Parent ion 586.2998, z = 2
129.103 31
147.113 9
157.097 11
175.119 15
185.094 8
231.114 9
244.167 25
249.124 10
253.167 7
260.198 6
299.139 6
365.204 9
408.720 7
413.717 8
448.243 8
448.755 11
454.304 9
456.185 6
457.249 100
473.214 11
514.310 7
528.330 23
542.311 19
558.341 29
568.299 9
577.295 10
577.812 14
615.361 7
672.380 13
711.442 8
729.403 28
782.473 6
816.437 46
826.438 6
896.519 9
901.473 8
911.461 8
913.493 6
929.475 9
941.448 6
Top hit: [-17.0265]-QFPSGGSPQKR
Estimated probability: 99%
Modified residues: cyclisation to pyroglutamate on the N-terminus
Elemental formula: C51H78N16O16
Share of listed intensity explained: 52%
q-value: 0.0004
Protein: Small ribosomal subunit protein uS12 (rpsL, A0A8S0XAM9)
Residues the ladder does not order: Q1-F2, P8-K10
Identified fragments:
129.103 31 unassigned
147.113 9 unassigned
157.097 11 internal PS-CO
175.119 15 y1
185.094 8 internal PS
231.114 9 a2
244.167 25 unassigned
249.124 10 unassigned
253.167 7 unassigned
260.198 6 unassigned
299.139 6 unassigned
365.204 9 y7 2+
408.720 7 y8 2+
413.717 8 unassigned
448.243 8 y9-H2O 2+
448.755 11 unassigned
454.304 9 unassigned
456.185 6 unassigned
457.249 100 y9 2+
473.214 11 unassigned
514.310 7 unassigned
528.330 23 y4
542.311 19 unassigned
558.341 29 unassigned
568.299 9 unassigned
577.295 10 precursor-H2O 2+
577.812 14 unassigned
615.361 7 y5
672.380 13 y6
711.442 8 unassigned
729.403 28 y7
782.473 6 unassigned
816.437 46 y8
826.438 6 unassigned
896.519 9 unassigned
901.473 8 unassigned
911.461 8 unassigned
913.493 6 y9
929.475 9 unassigned
941.448 6 unassigned
Another precursor seems to contribute: EFNAKEPLPK [z=2] - 147.113 [y1], 244.167 [y2], 454.304 [y4], 711.442 [y6], 896.519 [y8], 929.475 [b8]

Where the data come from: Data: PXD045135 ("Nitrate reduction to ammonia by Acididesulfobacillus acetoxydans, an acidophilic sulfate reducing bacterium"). Organism(s): Acididesulfobacillus acetoxydans. Recorded for this sample: strain: DSM 29876; material: cells; medium: anoxic basal medium with glycerol and yeast extract; time: mid-exponential phase; treatment: sulfate as electron acceptor (20 mM sulfate). Proteins were proteolysed with trypsin. Tandem mass spectra were obtained on Orbitrap Exploris 480 by means of HCD fragmentation.